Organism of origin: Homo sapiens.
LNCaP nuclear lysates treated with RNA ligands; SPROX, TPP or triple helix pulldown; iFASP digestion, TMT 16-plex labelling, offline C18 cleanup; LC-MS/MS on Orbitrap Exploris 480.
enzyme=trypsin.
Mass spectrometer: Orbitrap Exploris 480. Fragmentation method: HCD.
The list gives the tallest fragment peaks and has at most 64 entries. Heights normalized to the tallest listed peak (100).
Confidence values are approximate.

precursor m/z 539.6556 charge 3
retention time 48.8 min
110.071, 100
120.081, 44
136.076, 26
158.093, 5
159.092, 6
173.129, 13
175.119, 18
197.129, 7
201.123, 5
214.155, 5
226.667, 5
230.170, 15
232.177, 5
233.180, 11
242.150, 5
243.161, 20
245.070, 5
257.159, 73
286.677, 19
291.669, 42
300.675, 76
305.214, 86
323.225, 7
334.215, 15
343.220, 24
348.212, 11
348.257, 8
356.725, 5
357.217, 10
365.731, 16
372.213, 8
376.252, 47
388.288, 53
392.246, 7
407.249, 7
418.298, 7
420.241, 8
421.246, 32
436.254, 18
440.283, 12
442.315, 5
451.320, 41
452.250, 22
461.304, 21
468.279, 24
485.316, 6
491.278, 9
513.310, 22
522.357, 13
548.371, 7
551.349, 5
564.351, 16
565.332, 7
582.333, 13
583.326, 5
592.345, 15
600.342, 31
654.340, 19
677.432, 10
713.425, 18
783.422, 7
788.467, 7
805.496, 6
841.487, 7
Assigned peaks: 305.214 intact tag; 300.675 y5 2+; 257.159 y4 2+; 291.669 y5-H2O 2+; 600.342 y5; 513.310 y4; 175.119 y1; 713.425 y6; 582.333 y5-H2O; 348.212 y6-H2O 2+; 357.217 y6 2+; 418.298 b1; 158.093 y1-NH3
ID: [TMTpro]-ICRQVISQLPR (good)
Mods: a TMTpro tag on the N-terminus; Formula: C64[13C]7H126N20[15N]2O18S; Monoisotopic mass: 1615.9517 Da; Backbone bonds with an ion: 5 of 10; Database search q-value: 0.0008; From protein: Inositol polyphosphate 5-phosphatase OCRL (OCRL, Q01968); Protein positions: 820-830; Taxon: Homo sapiens; Measured neutral mass: 1615.945 Da; Order taken from the database: C2-V5, Q8-P10